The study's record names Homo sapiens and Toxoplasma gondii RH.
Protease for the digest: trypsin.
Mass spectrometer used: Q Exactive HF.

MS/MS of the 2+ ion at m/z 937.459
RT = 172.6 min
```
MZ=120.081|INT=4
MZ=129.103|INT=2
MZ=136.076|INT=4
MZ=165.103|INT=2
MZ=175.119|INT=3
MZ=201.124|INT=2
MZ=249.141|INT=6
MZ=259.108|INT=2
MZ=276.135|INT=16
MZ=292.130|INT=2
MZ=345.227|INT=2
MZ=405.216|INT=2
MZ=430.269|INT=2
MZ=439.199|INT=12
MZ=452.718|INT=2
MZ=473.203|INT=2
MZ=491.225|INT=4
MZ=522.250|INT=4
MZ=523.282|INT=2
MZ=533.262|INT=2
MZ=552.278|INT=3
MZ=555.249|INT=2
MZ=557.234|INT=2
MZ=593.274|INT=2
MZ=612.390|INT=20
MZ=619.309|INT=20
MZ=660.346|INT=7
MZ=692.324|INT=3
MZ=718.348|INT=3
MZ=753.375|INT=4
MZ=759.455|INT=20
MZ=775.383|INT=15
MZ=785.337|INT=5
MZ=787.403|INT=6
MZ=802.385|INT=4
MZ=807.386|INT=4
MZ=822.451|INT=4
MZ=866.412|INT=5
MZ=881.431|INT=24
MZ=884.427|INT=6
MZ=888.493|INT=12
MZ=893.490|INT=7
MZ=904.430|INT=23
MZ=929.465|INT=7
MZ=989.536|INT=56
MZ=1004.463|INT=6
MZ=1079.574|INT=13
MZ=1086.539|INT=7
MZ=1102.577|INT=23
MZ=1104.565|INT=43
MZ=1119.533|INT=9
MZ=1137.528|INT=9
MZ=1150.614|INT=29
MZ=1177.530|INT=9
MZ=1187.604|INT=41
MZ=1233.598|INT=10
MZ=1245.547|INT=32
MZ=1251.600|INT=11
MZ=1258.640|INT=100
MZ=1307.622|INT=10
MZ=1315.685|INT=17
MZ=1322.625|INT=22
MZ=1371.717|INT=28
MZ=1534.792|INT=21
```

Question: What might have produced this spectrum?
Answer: {"FQYIAM(ox)DTEFPGIVAR": "99%"}

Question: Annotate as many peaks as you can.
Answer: 175.119 y1 | 345.227 y3 | 612.390 y6 | 759.455 y7 | 888.493 y8 | 989.536 y9 | 1104.565 y10 | 1251.600 y11 | 1322.625 y12 | 276.135 b2 | 439.199 b3 | 552.278 b4 | 1086.539 y10-H2O | 1187.604 y11-CH4SO | 1233.598 y11-H2O | 1258.640 y12-CH4SO | 1534.792 y14-CH4SO | 259.108 b2-NH3 | 405.216 QYI internal | 120.081 immonium F | 136.076 immonium Y

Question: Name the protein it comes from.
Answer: poly(A)-specific ribonuclease (BN1205_074125, V4Z9T3, Toxoplasma gondii), residues 33 to 48.

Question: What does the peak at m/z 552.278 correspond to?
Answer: m/z 552.278 represents b4, namely the first 4 residues (FQYI), charge 1+.